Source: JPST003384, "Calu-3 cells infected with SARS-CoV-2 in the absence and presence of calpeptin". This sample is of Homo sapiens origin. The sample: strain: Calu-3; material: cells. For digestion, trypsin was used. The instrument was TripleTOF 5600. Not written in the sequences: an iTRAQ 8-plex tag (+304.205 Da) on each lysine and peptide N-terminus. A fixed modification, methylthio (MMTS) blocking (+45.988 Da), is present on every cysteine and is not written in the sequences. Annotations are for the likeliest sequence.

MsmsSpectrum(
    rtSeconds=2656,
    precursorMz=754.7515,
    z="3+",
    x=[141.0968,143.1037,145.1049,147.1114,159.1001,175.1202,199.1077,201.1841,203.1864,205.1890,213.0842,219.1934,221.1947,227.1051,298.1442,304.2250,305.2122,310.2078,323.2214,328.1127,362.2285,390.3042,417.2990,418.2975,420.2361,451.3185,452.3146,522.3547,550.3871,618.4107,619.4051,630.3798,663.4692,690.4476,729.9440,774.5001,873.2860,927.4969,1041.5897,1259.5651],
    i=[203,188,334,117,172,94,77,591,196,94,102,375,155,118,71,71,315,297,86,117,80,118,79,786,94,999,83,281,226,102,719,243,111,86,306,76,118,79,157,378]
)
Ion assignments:
451.3185 y1
1259.5651 b8
305.2122 intact tag
550.3871 y2
663.4692 y3
420.2361 b1
774.5001 y4-NH3
Proposed sequence: DHTLEDEDVIQIVK
Assignment confidence: 0.90
Could also be: none
Modifications: only the fixed ones; Molecular formula: C85[13C]14H164N24[15N]2O33; Mass error: -1.7 ppm; Bond coverage: 5 of 13; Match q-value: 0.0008; Organism: Homo sapiens